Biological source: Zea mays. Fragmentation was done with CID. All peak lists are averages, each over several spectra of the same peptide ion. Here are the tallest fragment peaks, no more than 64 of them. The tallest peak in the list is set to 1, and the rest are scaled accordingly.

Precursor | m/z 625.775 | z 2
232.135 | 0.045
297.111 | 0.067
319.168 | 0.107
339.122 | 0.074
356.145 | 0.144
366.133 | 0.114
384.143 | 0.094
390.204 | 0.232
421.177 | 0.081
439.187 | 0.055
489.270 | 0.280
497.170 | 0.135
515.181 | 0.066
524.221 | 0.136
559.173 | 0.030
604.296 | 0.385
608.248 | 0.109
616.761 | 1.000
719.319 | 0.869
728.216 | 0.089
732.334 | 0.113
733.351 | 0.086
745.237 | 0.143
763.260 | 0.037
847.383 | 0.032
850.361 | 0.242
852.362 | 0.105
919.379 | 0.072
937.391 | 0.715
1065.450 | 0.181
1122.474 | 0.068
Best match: QGQSMDDVASGR
Probability correct: 99%
Order not fixed by the main ion series: G11-R12
Fragment annotation:
- 232.135: y_2
- 319.168: y_3
- 390.204: y_4
- 489.270: y_5
- 604.296: y_6
- 719.319: y_7
- 850.361: y_8
- 937.391: y_9
- 1065.450: y_10
- 1122.474: y_11
- 919.379: y_9-H2O
- 524.221: y_10-H2O++
- 297.111: b_3-NH3
- 384.143: b_4-NH3
- 515.181: b_5-NH3
- 745.237: b_7-NH3
- 616.761: p-H2O++